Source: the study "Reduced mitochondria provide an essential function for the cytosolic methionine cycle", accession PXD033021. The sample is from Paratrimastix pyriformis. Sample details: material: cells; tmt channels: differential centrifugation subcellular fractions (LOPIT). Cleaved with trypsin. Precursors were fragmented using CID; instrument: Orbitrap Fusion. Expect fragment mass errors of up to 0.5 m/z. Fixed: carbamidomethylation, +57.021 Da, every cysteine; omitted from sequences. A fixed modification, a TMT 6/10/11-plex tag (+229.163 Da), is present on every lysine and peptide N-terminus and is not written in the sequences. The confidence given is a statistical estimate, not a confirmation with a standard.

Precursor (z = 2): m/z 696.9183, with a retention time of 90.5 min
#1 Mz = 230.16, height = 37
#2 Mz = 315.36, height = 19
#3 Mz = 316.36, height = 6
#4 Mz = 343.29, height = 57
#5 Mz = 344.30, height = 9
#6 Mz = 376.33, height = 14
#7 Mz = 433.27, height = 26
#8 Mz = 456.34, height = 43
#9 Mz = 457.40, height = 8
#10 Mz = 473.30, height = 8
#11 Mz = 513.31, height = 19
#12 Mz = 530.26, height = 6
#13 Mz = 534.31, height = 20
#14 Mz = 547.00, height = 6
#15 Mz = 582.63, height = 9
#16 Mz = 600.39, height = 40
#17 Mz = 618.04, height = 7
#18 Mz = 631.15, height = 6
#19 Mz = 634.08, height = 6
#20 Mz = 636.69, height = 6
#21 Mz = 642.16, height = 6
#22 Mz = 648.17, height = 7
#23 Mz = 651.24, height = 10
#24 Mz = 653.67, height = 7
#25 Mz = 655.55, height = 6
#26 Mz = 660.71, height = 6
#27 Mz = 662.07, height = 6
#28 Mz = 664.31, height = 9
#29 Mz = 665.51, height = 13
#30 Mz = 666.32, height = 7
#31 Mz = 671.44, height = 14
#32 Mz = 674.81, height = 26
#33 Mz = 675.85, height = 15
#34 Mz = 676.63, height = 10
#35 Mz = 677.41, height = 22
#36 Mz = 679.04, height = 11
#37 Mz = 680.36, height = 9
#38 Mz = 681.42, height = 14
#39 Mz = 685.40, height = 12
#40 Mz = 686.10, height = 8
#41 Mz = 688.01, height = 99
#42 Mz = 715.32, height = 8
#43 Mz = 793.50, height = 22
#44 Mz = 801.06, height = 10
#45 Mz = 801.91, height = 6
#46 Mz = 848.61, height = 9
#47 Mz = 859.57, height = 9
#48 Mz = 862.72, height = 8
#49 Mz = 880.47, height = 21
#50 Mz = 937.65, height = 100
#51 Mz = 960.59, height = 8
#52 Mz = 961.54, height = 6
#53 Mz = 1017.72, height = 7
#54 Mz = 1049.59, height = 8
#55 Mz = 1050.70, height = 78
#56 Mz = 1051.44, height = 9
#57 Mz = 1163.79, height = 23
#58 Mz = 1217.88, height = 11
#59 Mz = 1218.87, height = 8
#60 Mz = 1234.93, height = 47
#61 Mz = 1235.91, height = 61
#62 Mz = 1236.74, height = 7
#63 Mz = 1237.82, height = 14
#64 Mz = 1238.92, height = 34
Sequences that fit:
#1 LLGSVCTGK [0.99]
Mods: only the fixed ones; Monoisotopic mass: 1391.8212 Da; Mass error: +0.6 ppm; Cleavages seen: 7 of 8; Protein: Inositol 1 (PAPYR_211, A0ABQ8UZI5); Taxon: Paratrimastix pyriformis; Order taken from the database: V5-C6
Peak assignments:
mz,ion
937.65,y7+
688.01,prec-H2O++
1050.70,y8+
343.29,b1+
456.34,b2+
600.39,b4+
433.27,y2+
677.41,y4-NH3+
793.50,y5+
880.47,y6+
534.31,y3+
315.36,a1+
513.31,b3+
681.42,b5-H2O+
671.44,a5+
376.33,y1+
859.57,b6+
960.59,b7+
457.40,b2+ isotope
1017.72,b8+
961.54,b7+ isotope